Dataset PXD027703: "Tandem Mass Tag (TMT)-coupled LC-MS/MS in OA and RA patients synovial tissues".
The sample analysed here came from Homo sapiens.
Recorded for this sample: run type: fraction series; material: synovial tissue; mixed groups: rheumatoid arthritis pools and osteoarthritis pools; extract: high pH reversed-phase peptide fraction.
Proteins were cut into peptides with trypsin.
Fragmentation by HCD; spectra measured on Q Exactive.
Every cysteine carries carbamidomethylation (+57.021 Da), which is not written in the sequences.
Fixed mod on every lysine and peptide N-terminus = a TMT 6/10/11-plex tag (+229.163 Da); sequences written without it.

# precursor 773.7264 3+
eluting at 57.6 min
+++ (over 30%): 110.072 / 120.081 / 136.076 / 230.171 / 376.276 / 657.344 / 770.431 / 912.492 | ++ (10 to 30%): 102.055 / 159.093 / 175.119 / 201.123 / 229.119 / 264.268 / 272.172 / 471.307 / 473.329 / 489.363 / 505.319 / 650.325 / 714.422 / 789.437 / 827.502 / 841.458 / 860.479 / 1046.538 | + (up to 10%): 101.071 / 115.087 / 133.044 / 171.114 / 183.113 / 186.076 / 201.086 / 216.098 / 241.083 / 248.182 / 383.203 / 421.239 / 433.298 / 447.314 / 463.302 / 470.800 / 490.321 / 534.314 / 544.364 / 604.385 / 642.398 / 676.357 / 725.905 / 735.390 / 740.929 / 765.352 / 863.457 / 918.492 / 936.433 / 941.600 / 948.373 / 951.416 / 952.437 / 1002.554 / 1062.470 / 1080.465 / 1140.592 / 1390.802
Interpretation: TYYIAAVEVEWDYSPQR
How sure: confident, 99%
Chemical formula: C105[13C]4H156N23[15N]O32; Calculated monoisotopic mass: 2318.1422 Da; Mass error: +6.5 ppm; Explained intensity: 35%; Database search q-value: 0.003; Taxon: Homo sapiens; Stretches of unproven order: T1-Y3, V7-E8, Y13-Q16
Assignments: y(1) at 175.119; y(5) at 650.325; y(6) at 765.352; y(7) at 951.416; y(8) at 1080.465; b(3) at 657.344; b(4) at 770.431; b(5) at 841.458; b(6) at 912.492; b(8) at 1140.592; y(3)-NH3 at 383.203; y(8)-H2O at 1062.470; imm Q at 101.071; imm E at 102.055; imm Y at 136.076; imm W at 159.093; intact tag at 230.171